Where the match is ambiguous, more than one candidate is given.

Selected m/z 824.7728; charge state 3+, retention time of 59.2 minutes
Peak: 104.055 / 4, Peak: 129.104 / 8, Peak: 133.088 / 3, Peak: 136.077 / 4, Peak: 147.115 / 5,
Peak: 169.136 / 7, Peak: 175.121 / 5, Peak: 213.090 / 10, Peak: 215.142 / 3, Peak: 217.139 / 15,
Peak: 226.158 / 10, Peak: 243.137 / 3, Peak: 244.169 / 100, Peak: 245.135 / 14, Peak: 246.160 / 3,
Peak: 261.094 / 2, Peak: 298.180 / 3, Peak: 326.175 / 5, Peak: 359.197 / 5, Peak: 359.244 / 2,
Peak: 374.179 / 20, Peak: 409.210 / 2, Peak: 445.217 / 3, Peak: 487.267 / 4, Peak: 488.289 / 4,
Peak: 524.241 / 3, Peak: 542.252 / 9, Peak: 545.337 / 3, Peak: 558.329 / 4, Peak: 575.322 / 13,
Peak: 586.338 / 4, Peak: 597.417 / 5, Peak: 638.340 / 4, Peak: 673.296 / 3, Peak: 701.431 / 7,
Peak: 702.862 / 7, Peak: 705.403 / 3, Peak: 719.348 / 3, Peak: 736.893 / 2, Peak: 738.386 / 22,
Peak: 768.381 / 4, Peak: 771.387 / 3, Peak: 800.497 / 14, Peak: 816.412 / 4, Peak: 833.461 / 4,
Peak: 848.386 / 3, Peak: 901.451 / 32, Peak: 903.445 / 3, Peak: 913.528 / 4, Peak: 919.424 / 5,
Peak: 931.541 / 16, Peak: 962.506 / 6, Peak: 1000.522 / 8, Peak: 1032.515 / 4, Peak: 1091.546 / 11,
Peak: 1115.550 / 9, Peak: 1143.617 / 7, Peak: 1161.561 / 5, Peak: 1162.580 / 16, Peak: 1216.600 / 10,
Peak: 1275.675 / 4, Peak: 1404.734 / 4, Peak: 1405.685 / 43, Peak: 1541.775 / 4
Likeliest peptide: KTTTIGVVMPDITDVYYSELAR
How sure: 0.99
Modified residues: none
Chemical formula: C110H178N26O36S
Calculated monoisotopic mass: 2471.2618 Da
Explained intensity: 34%
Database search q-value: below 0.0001
Observed mass: 2471.297 Da
Labelled peaks:
- y1, 175.121
- y2, 246.160
- y3, 359.244
- y4, 488.289
- y5, 575.322
- y6, 738.386
- y7, 901.451
- y8, 1000.522
- y9, 1115.550
- y10, 1216.600
- y13, 1541.775
- y13++, 771.387
- b5, 545.337
- b7, 701.431
- b8, 800.497
- b9, 931.541
- b11, 1143.617
- b14++, 736.893
- b9-H2O, 913.528
- int(PDI), 326.175
- int(PDITD), 542.252
- imm(M), 104.055
- imm(Y), 136.077

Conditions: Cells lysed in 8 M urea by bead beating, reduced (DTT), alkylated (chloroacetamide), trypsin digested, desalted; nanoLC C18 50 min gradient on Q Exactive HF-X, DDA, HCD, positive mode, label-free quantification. The sample: material: bacterial cells; medium: meat simulation medium; time: exponential growth phase. Proteolysis: trypsin. Tandem mass spectra were obtained on Q Exactive HF-X by means of HCD fragmentation.